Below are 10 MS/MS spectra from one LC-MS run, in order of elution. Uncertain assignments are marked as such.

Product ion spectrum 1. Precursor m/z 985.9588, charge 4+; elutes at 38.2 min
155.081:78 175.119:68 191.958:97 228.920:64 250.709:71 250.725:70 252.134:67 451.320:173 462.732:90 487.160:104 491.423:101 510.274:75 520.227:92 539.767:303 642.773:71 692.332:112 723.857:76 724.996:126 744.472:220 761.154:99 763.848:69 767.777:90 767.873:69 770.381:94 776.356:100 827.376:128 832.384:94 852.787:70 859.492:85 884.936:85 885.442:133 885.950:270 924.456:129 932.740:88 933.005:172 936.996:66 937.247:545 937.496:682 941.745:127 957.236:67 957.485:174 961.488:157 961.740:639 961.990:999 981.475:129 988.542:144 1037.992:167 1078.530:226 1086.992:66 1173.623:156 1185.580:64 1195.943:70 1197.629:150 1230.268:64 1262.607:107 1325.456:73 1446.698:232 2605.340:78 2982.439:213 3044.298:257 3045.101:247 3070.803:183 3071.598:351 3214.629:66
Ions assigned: 539.767 [y12++], 885.950 [y20++ M+2], 1446.698 [y16], 1078.530 [y12], 1037.992 [b17-H3PO4++], 885.442 [y20++ M+1], 981.475 [y11], 924.456 [y10], 827.376 [b11++], 724.996 [b17+++], 1262.607 [y14], 776.356 [b19+++], 770.381 [y8], 832.384 [b21+++], 520.227 [internal PGGHGN], 462.732 [y10++], 884.936 [y20++], 723.857 [y16++], 642.773 [b8++], 175.119 [y1], 252.134 [internal PGP], 1086.992 [b17++]
Leading candidate: (+304.21)-RDSDMAS(+79.97)HIQQPGGHGNPGPAPSPSPGPGPGPGASER (tentative, 55%); (+304.21)-RDS(+79.97)DMASHIQQPGGHGNPGPAPSPSPGPGPGPGASER (doubtful, 30%)
Protein: Asc-type amino acid transporter 1 (Slc7a10, P63115) | Residues: 3-39 | Neutral mass: 3939.806 Da

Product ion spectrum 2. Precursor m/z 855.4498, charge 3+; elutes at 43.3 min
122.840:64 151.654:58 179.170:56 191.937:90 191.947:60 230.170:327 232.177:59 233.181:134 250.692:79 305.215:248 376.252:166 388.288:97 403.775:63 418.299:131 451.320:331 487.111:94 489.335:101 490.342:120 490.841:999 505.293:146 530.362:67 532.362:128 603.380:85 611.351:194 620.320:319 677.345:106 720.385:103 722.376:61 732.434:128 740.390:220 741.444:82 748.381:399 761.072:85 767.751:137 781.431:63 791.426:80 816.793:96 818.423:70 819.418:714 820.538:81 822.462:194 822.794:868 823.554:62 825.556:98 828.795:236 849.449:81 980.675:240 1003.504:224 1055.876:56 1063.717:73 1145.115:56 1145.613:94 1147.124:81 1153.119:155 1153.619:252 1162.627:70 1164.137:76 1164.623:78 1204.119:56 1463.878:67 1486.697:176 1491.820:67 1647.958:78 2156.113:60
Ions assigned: 490.841 [y3++], 822.794 [prec-H3PO4+++], 819.418 [b6], 748.381 [b5], 451.320 [y1], 620.320 [b3], 305.215 [whole tag], 980.675 [y3], 1003.504 [b8], 1486.697 [b13-H3PO4], 376.252 [b1], 505.293 [b2], 532.362 [y4-H3PO4++], 732.434 [y8-H3PO4++], 677.345 [b4], 720.385 [a5], 849.449 [prec-H2O+++], 791.426 [a6], 1647.958 [y10-H3PO4], 1063.717 [y4-H3PO4], 530.362 [internal PK(+304.21)], 1463.878 [y8-H3PO4], 781.431 [y8++]
Leading candidate: (+304.21)-AEDGAAPSPSSET(+79.97)PK(+304.21)K(+304.21) (confident, 98%)
Protein: Myristoylated alanine-rich C-kinase substrate (Marcks, P26645) | Residues: 131-146 | Neutral mass: 2563.328 Da

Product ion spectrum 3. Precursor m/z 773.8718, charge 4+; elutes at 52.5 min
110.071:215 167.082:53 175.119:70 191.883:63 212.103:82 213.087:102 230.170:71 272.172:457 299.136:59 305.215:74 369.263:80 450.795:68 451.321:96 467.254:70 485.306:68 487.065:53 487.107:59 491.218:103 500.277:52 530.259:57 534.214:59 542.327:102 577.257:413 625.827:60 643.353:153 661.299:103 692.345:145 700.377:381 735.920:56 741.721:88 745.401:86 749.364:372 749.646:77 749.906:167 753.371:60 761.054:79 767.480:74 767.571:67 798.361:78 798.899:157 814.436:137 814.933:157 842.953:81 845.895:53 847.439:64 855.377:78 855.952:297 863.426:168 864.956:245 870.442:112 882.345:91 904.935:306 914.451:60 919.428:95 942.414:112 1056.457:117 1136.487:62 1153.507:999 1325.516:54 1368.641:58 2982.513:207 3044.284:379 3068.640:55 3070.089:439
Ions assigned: 1153.507 [y10], 272.172 [y2], 577.257 [y10++], 700.377 [b7-H3PO4++], 749.364 [b7++], 904.935 [b10-H2O++], 864.956 [b10-H3PO4++], 110.071 [imm H], 863.426 [b9++], 749.906 [b8-H3PO4++], 814.933 [b9-H3PO4++ M+1], 798.899 [b8++], 643.353 [b6-H3PO4++], 692.345 [b6++], 814.436 [b9-H3PO4++], 1056.457 [y9], 942.414 [y8], 661.299 [y5], 542.327 [b4-H3PO4++], 212.103 [internal PN], 369.263 [b1++], 855.377 [y7], 798.361 [y6], 305.215 [whole tag], 175.119 [y1], 450.795 [b2++], 485.306 [b3-H3PO4++], 1136.487 [y10-NH3], 625.827 [b5-H2O++], 299.136 [internal PNS], 530.259 [y4]
Leading candidate: (+304.21)-K(+304.21)YS(+79.97)NSDNVETIPNSGHMEEPR (confident, 99%)
Protein: Metabotropic glycine receptor (Gpr158, Q8C419) | Residues: 942-962 | Neutral mass: 3091.458 Da

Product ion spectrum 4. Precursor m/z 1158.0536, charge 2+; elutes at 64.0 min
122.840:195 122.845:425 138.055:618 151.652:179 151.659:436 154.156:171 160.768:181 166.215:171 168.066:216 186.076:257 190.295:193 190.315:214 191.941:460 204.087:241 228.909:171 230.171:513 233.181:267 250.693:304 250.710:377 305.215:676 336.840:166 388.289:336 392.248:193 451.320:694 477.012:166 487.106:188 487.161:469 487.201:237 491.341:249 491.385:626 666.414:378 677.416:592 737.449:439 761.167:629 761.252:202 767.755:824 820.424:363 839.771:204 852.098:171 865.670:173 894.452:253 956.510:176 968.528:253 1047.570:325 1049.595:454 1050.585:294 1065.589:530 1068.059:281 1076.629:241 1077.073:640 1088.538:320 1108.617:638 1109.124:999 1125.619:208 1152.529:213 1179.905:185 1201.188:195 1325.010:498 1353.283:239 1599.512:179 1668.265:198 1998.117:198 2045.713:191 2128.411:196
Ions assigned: 451.320 [y1], 305.215 [whole tag], 1049.595 [y7], 737.449 [y4], 666.414 [y3], 392.248 [b1]
Leading candidate: (+304.21)-SM(+15.99)S(+79.97)LDM(+15.99)GQPSQANTK(+304.21) (leaning, 75%); (+304.21)-SMS(+79.97)LDM(+15.99)GQP(+15.99)SQANTK(+304.21) (doubtful, 5%)
Protein: Neurofibromin (Nf1, Q04690) | Residues: 2523-2537 | Neutral mass: 2314.093 Da

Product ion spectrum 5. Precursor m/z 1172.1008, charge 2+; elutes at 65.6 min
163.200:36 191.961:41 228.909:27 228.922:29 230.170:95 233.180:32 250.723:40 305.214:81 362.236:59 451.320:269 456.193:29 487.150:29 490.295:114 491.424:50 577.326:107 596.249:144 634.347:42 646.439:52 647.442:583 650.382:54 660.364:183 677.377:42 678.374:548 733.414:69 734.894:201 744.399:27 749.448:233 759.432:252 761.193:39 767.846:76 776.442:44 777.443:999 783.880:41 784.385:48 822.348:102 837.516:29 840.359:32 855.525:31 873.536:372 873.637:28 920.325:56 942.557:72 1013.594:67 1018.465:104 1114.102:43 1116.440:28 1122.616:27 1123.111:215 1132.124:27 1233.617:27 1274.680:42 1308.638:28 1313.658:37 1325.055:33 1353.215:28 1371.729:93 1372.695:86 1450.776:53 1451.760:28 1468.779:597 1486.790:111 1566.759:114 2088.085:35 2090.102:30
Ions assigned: 777.443 [b5], 1468.779 [y11-H3PO4], 647.442 [y3], 678.374 [b4], 873.536 [y5], 451.320 [y1], 759.432 [b5-H2O], 749.448 [a5], 1123.111 [prec-H3PO4++], 734.894 [y11-H3PO4++], 660.364 [b4-H2O], 1566.759 [y11], 490.295 [b2], 577.326 [b3], 1371.729 [y10-H3PO4], 1372.695 [b11-H3PO4], 305.214 [whole tag], 942.557 [y6-H3PO4], 1013.594 [y7-H3PO4], 362.236 [b1], 650.382 [a4], 784.385 [y11++ M+1], 1274.680 [y9-H3PO4], 783.880 [y11++], 855.525 [y5-H2O], 456.193 [internal PPC(+57.02)T]
Leading candidate: (+304.21)-GQSTVPPC(+57.02)TAS(+79.97)PEPVK(+304.21) (confident, 99%)
Protein: Microtubule-associated protein 4 (Map4, P27546) | Residues: 588-603 | Neutral mass: 2342.187 Da

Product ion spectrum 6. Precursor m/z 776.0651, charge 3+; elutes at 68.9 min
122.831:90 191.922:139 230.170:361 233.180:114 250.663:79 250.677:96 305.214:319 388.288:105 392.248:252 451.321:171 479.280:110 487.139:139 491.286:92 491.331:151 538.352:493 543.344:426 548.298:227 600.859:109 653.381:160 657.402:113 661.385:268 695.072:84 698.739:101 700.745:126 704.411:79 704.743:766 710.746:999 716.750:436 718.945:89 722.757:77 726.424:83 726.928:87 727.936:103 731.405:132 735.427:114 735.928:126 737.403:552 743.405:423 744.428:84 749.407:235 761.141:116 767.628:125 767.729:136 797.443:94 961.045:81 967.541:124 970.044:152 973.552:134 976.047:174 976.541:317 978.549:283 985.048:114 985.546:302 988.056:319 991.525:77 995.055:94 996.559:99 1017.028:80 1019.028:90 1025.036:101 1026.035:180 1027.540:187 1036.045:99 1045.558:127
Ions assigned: 538.352 [y2], 543.344 [y4++], 743.405 [prec-H3PO4+++], 305.214 [whole tag], 661.385 [b4-H3PO4], 392.248 [b1], 548.298 [b3-H3PO4], 451.321 [y1], 653.381 [y3], 735.928 [y8-H3PO4++ M+1], 735.427 [y8-H3PO4++], 657.402 [y6++], 479.280 [b2], 600.859 [y5++]
Leading candidate: (+304.21)-SSS(+79.97)ISS(+79.97)IDK(+304.21)DSK(+304.21) (tentative, 55%); (+304.21)-SSS(+79.97)IS(+79.97)SIDK(+304.21)DSK(+304.21) (tentative, 40%)
Protein: Syntaxin-binding protein 5-like (Stxbp5l, Q5DQR4) | Residues: 817-828 | Neutral mass: 2325.173 Da

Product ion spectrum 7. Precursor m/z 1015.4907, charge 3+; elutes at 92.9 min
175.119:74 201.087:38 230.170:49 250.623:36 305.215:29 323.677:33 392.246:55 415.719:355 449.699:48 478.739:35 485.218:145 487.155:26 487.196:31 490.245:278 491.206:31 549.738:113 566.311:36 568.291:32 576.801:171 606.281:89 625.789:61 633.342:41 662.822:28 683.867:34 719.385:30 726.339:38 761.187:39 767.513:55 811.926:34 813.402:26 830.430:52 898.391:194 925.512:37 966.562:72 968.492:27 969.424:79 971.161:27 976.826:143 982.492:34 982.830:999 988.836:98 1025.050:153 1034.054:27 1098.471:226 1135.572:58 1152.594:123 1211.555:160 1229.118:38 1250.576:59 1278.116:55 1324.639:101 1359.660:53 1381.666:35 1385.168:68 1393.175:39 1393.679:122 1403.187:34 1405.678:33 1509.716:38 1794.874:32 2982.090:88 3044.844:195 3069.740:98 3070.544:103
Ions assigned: 982.830 [prec-H3PO4+++], 415.719 [y7++], 490.245 [y4], 1098.471 [b8], 898.391 [b6], 576.801 [y11-H3PO4++], 1211.555 [b9], 1025.050 [y20-H3PO4++], 1152.594 [y11-H3PO4], 1324.639 [b10], 969.424 [b7], 175.119 [y1], 625.789 [y11++], 1250.576 [y11], 392.246 [b1], 1278.116 [b22++], 830.430 [y7], 633.342 [y12-H3PO4++], 1229.118 [b22-H3PO4++], 201.087 [internal AE], 1509.716 [b12], 726.339 [b4], 566.311 [b3], 1381.666 [b11], 478.739 [y9-H3PO4++], 811.926 [y16-H3PO4++], 683.867 [y13-H3PO4++], 323.677 [y5++], 1794.874 [b15], 719.385 [y14-H3PO4++], 305.215 [whole tag], 813.402 [y7-NH3]
Leading candidate: (+304.21)-SSSC(+57.02)GDAELLGQATLPVGS(+79.97)PSRPMSR (confident, 99%)
Protein: Phospholipid transfer protein C2CD2L (C2cd2l, Q80X80) | Residues: 356-381 | Neutral mass: 3043.450 Da

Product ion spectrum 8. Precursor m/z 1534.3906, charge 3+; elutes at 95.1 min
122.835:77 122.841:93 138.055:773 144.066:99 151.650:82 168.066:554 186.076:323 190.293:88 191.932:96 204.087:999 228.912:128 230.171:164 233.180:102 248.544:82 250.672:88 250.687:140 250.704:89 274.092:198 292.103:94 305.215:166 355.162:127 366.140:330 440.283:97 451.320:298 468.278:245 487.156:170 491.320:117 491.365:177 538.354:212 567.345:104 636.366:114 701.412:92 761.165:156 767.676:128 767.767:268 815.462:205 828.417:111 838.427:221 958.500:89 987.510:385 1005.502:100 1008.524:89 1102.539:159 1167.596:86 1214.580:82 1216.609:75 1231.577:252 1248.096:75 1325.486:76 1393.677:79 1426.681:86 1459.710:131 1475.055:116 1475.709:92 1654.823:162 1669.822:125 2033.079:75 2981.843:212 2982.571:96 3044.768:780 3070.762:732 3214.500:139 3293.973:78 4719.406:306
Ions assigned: 987.510 [y6], 451.320 [y1], 1231.577 [y8], 468.278 [b1], 838.427 [b5-H3PO4], 538.354 [y2], 815.462 [y4], 305.215 [whole tag], 1654.823 [y12], 1102.539 [y7], 355.162 [internal PQE], 636.366 [b3-H3PO4], 828.417 [b9++], 567.345 [b2], 440.283 [a1], 701.412 [y3], 1008.524 [b13-H3PO4++], 1214.580 [b16-H2O++], 1248.096 [b17-H3PO4++]
Leading candidate: (+304.21)-YVS(+79.97)SDGTEK(+304.21)EEVTM(+15.99)QGM(+15.99)PQEPVNIEDGDNYSK(+304.21) (tentative, 55%); (+304.21)-YVSS(+79.97)DGTEK(+304.21)EEVTM(+15.99)QGM(+15.99)PQEPVNIEDGDNYSK(+304.21) (doubtful, 30%)
Protein: Ankyrin-2 (Ank2, Q8C8R3) | Residues: 3848-3879 | Neutral mass: 4600.150 Da

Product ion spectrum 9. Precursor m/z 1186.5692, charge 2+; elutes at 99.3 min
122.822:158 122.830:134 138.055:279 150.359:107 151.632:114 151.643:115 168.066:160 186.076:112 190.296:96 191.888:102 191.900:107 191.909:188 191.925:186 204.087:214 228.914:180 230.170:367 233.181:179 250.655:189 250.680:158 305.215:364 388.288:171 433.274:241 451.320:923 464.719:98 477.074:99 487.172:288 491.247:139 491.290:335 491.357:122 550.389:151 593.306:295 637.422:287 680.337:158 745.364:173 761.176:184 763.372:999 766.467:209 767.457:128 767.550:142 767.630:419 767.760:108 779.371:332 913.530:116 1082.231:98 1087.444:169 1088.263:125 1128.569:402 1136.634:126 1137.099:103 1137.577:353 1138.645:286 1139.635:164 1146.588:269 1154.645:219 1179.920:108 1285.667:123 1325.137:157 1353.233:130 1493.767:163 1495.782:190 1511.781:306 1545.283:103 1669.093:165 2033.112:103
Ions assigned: 763.372 [b5-H3PO4], 451.320 [y1], 305.215 [whole tag], 1137.577 [prec-H3PO4++], 1511.781 [y10], 593.306 [b3], 637.422 [y3], 1138.645 [y7], 433.274 [b2], 766.467 [y4], 1087.444 [b7], 1493.767 [y10-H2O], 680.337 [b4], 550.389 [y2], 913.530 [y5]
Leading candidate: (+304.21)-GAC(+57.02)ST(+79.97)PEM(+15.99)PQFESVK(+304.21) (confident, 98%)
Protein: Band 4.1-like protein 1 (Epb41l1, Q9Z2H5) | Residues: 681-695 | Neutral mass: 2371.124 Da

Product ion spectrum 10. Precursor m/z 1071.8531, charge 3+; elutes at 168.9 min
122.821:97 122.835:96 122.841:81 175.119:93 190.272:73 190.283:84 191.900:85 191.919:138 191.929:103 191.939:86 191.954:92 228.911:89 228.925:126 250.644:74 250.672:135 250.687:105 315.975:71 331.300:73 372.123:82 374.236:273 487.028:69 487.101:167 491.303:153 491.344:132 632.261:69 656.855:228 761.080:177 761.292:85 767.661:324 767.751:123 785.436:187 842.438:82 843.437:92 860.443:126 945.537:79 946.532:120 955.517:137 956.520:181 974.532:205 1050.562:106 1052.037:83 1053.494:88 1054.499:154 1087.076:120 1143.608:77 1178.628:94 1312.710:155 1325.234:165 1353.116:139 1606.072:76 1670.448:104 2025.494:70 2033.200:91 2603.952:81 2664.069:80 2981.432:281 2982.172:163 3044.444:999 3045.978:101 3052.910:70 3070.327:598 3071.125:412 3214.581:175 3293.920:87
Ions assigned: 656.855 [y13++], 1312.710 [y13], 1050.562 [y21-H3PO4++], 175.119 [y1], 372.123 [b3-H2O], 632.261 [b5]
Leading candidate: (+42.01)-MESELEALAPRPAS(+79.97)PAEPPFQALVEAAGGR (tentative, 60%)
Neutral mass: 3212.537 Da

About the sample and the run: In terms of species, the sample is from Mus musculus. Conditions of this sample: material: whole brain; time: postnatal day 21; extract: phosphopeptide immunoaffinity enrichment. The proteins were cleaved with trypsin. Acquired on Orbitrap Fusion with HCD.